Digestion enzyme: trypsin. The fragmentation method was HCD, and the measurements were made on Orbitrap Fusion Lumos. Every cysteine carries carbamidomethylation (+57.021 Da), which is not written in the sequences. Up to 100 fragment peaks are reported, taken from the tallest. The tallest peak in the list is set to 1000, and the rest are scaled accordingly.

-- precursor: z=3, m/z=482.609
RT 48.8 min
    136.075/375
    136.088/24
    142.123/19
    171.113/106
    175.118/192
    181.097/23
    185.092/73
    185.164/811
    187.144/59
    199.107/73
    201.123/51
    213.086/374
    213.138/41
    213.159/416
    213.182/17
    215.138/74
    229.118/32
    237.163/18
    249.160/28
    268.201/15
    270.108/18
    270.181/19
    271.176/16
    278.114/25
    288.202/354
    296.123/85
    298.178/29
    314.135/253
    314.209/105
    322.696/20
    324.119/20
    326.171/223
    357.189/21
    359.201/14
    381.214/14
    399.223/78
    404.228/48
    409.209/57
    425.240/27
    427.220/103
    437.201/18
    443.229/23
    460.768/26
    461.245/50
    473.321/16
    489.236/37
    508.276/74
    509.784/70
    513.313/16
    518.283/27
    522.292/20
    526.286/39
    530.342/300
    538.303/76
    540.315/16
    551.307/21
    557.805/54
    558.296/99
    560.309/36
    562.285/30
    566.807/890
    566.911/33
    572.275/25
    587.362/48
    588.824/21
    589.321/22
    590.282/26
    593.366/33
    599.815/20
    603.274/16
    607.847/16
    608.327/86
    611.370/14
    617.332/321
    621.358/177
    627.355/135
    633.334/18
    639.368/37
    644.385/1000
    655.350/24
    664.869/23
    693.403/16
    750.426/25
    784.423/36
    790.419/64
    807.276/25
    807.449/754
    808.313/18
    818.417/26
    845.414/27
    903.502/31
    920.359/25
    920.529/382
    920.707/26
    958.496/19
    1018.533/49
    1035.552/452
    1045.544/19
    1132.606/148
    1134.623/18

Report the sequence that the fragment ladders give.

The precursor appears at m/z 482.609 with charge 3+; its neutral mass is 1444.805 Da.

Reading from the C-terminal end, the y series starts at water plus a proton (19.018):
y1 175.118: +156.100 = R
y2 288.202: +113.084 = L/I
y ion 530.342: +242.140 = a mass that would fit E + L/I, or K + N
y ion 644.385: +114.043 = N
y ion 807.449: +163.064 = Y
y ion 920.529: +113.080 = L/I
y ion 1035.552: +115.023 = D
y ion 1132.606: +97.054 = P
How far from the last y ion to MH+? 313.21 = a stretch of undetermined residues

Beginning at a proton (1.007), read the b ions from the N-terminus:
b2 213.159: +212.152 = a mass that would fit L/I + V
b3 314.209: +101.050 = T
b5 526.286: +212.077 = a mass that would fit D + P
b6 639.368: +113.082 = L/I

Together the steps give [212.152]TPDLYN[242.140]LR, with each open stretch written as its mass. Each L may be isoleucine.

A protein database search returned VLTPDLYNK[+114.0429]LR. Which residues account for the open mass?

The gap of 212.152 is VL, calculated 212.152.
The gap of 242.140 is K[+114.0429], calculated 242.138.
Peptide mass: 1444.804 Da (calculated).

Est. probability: 99%
Explained peaks:
Imm-Y: 136.08
internal TP-CO: 171.11
y1+: 175.12
internal TP-H2O: 181.10
internal PD-CO: 185.09
a2+: 185.16
internal LT-CO: 187.14
internal TP: 199.11
internal DL-CO: 201.12
internal PD: 213.09
b2+: 213.16
internal LT: 215.14
internal DL: 229.12
y2-NH3+: 271.18
internal YN: 278.11
y2+: 288.20
internal TPD-H2O: 296.12
internal TPD: 314.14
b3+: 314.21
y4++: 322.70
internal PDL: 326.17
internal NK[+114.0429]: 357.19
y5++: 404.23
internal LTPD: 427.22
y6++: 460.77
internal PDLY: 489.24
b5-H2O+: 508.28
y3-NH3+: 513.31
y7++: 518.28
b5+: 526.29
y3+: 530.34
y8-H2O++: 557.81
y8-NH3++: 558.30
y8++: 566.81
internal PDLYN: 603.27
y9-H2O++: 608.33
y9++: 617.33
b6-H2O+: 621.36
y4-NH3+: 627.36
internal LYNK[+114.0429]: 633.33
b6+: 639.37
y4+: 644.39
y10-H2O++: 664.87
b7-H2O+: 784.42
y5-NH3+: 790.42
y5+: 807.45
internal PDLYNK[+114.0429]: 845.41
y6-NH3+: 903.50
y6+: 920.53
y7-NH3+: 1018.53
y7+: 1035.55
y8+: 1132.61